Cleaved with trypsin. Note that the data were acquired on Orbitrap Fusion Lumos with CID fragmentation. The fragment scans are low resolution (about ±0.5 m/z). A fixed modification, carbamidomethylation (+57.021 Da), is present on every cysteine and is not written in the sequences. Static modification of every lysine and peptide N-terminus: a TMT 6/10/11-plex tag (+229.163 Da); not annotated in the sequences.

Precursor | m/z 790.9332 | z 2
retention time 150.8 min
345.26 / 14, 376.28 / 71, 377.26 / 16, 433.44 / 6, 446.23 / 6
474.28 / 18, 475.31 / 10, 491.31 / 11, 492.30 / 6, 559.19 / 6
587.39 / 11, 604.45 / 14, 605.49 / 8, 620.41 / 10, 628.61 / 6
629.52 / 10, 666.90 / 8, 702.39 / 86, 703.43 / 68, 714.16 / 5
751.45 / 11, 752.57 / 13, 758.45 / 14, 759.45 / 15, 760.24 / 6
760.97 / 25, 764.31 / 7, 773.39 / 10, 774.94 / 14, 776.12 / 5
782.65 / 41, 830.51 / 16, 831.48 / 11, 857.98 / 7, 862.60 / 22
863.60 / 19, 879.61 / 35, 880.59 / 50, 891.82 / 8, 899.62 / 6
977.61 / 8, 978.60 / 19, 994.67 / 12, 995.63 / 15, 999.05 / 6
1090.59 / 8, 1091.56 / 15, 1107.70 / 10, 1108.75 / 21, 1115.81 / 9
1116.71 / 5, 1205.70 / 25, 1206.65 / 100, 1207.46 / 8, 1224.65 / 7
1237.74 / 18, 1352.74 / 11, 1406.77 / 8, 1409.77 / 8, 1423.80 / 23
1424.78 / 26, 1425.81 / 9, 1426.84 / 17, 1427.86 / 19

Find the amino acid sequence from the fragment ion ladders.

At charge 2+, a precursor m/z of 790.9332 gives a neutral mass of 1579.852 Da.

For the y series, read from the C-terminus and start from water plus a proton (19.018):
y1 376.28: +357.26 = K(+229.16)
y2 491.31: +115.03 = D
y3 604.45: +113.14 = L/I
y4 751.45: +147.00 = F
y5 879.61: +128.16 = Q
y6 994.67: +115.06 = D
y7 1107.70: +113.03 = L/I
Going from the last y ion to the whole peptide (MH+): 473.16 = a gap that could be D + E, or F + P, or L/I + M, or M(+15.99) + P, after taking off the terminal +229.16

With a proton (1.007) as the starting point, the b ladder from the N-terminus reads:
b1 345.26: +344.25 = D with the terminal +229.16
b2 474.28: +129.02 = E
b3 587.39: +113.11 = L/I
b4 702.39: +115.00 = D
b5 830.51: +128.12 = Q
b7 1090.59: +260.08 = a gap that could be E + M, or F + L/I, or L/I + M(+15.99), or P + Y
b8 1205.70: +115.11 = D
The gap from the last b ion to the whole peptide (MH+, less water) is 357.15, which corresponds to K(+229.16)

Peptide matched to the spectrum: DELDQFLDK, computed mass 1579.850 Da. The mass differences alone cannot distinguish L from I.

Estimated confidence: 99%
What each peak is:
- y1+, 376.28
- y2+, 491.31
- y3+, 604.45
- y4+, 751.45
- y5+, 879.61
- y6+, 994.67
- y7+, 1107.70
- b1+, 345.26
- b2+, 474.28
- b3+, 587.39
- b4+, 702.39
- b5+, 830.51
- b7+, 1090.59
- b8+, 1205.70
- a2+, 446.23
- b6+ or y6-NH3+, 977.61
- y1+ iso1, 377.26
- y3+ iso1, 605.49
- b5+ iso1, 831.48